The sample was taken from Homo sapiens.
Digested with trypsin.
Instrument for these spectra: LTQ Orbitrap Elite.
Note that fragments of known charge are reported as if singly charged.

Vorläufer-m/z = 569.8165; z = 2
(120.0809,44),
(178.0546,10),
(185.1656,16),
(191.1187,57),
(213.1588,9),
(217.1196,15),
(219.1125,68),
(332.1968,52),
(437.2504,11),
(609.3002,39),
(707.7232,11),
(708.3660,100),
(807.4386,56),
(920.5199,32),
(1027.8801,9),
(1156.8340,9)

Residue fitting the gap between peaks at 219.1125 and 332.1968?
That is a gap of 113.0843, so it matches leucine or isoleucine (L/I) (residue mass 113.0841).

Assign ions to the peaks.
y3 +VYR = 437.2504 | y5 +GD = 609.3002 | y6 +V = 708.3660 | y7 +V = 807.4386 | y8 +L = 920.5199 | b2 +AF = 219.1125 | b3 +L = 332.1968 | a2 = 191.1187 | int LV-CO = 185.1656 | int LV = 213.1588 | immonium F = 120.0809

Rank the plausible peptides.
AFLVVGDVYR
Assignment confidence: almost certain, 99%
Runners-up: none close

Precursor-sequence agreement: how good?
Compared with the calculated m/z (569.8164), the error amounts to +0.2 ppm.

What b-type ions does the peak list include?
b2 and b3.

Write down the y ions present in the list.
y3, y5, y6, y7 and y8.

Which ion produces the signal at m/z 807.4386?
The ion y7 gives the peak at m/z 807.4386; it corresponds to the last 7 residues (VVGDVYR), charge 1+.